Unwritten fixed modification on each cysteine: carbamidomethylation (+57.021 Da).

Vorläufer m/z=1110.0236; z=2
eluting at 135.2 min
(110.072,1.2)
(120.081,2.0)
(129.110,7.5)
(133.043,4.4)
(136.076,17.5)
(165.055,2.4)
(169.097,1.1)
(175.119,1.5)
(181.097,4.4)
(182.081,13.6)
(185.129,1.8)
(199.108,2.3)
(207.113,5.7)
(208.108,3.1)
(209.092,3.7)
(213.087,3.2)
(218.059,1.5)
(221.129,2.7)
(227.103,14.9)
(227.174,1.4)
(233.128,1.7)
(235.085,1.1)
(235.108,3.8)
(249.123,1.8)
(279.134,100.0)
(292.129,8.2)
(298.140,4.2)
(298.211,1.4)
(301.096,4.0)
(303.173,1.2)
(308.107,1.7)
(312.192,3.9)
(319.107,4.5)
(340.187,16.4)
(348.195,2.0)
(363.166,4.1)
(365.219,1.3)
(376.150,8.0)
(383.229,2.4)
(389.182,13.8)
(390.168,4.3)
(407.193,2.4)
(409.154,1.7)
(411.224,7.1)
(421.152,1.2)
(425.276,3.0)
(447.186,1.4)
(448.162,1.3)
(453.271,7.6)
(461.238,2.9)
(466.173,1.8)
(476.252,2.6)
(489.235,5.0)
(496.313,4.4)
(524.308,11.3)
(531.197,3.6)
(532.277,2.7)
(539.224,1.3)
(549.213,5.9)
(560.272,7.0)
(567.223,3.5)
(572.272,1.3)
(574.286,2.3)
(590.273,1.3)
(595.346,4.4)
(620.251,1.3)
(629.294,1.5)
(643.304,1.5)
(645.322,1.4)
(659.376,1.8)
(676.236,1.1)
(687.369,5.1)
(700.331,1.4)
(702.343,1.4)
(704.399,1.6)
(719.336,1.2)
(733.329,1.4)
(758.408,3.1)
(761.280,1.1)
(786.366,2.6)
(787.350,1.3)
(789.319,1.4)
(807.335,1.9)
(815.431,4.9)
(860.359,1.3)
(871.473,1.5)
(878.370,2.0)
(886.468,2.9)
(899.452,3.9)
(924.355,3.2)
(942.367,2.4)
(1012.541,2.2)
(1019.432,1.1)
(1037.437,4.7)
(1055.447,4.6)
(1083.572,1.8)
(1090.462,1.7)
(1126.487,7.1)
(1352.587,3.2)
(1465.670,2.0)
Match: TFCGTPDYIAPEIIAYQPY (0.99)
PTMs: only the fixed ones
Monoisotopic mass: 2218.0293 Da
Bond coverage: 12 of 18
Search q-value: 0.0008
Specificity: one end was not made by the enzyme
Fragment matches:
182.081	y1
279.134	y2
407.193	y3
249.123	b2
409.154	b3
466.173	b4
567.223	b5
942.367	b8
1055.447	b9
1126.487	b10
1352.587	b12
1465.670	b13
389.182	y3-H2O
390.168	y3-NH3
448.162	b4-H2O
549.213	b5-H2O
924.355	b8-H2O
1037.437	b9-H2O
221.129	a2
169.097	int(AP)
181.097	int(TP-H2O)
185.129	int(IA)
199.108	int(TP)
207.113	int(AY-CO)
209.092	int(PE-H2O)
213.087	int(PD)
218.059	int(CG)
227.103	int(PE)
227.174	int(II)
235.108	int(AY)
292.129	int(YQ)
298.140	int(APE)
298.211	int(IIA)
301.096	int(CGT-H2O)
308.107	int(FC)
319.107	int(CGT)
340.187	int(PEI)
348.195	int(YIA)
363.166	int(AYQ)
376.150	int(PDY)
411.224	int(IAPE)
453.271	int(PEII)
476.252	int(IAYQ)
489.235	int(PDYI)
524.308	int(PEIIA)
560.272	int(PDYIA)
687.369	int(PEIIAY)
120.081	imm(F)
133.043	imm(C(cam))
136.076	imm(Y)

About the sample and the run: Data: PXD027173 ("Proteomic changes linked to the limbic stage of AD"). The specimen is from Homo sapiens. The sample: material: brain tissue, entorhinal cortex; clinical group: Alzheimer's disease (Braak stage III-IV); extract: NAS-d3 chemical acetylation, unenriched peptides (global proteome and acetylome). Peptides were produced with trypsin as the protease. Data were collected with HCD fragmentation on Q Exactive HF.